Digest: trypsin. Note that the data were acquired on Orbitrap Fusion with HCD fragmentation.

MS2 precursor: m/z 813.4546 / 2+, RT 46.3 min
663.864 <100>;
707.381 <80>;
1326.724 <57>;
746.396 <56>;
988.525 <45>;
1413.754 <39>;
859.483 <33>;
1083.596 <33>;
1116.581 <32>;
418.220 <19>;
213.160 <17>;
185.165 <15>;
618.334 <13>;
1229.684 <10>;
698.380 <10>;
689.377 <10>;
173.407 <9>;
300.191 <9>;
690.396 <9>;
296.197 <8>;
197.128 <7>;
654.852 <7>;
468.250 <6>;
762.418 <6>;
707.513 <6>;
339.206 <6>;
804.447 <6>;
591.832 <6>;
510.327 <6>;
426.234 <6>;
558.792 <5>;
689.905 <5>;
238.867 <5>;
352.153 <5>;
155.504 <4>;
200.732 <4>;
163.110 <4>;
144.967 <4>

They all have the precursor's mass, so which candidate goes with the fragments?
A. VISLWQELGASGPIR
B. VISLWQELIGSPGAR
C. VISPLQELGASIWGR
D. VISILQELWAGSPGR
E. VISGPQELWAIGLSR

The answer is C.

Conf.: confident
Fragment matches:
a2: 185.17
b2: 213.16
b3: 300.19
int PLQ: 339.21
y3: 418.22
int SPLQ: 426.23
int PLQE: 468.25
b5: 510.33
y10^2: 558.79
y5: 618.33
y12-H2O^2: 654.85
y12^2: 663.86
y6: 689.38
y13-H2O^2: 698.38
y13^2: 707.38
y7: 746.40
precursor-H2O^2: 804.45
y8: 859.48
y9: 988.53
y10: 1116.58
y11: 1229.68
y12: 1326.72
y13: 1413.75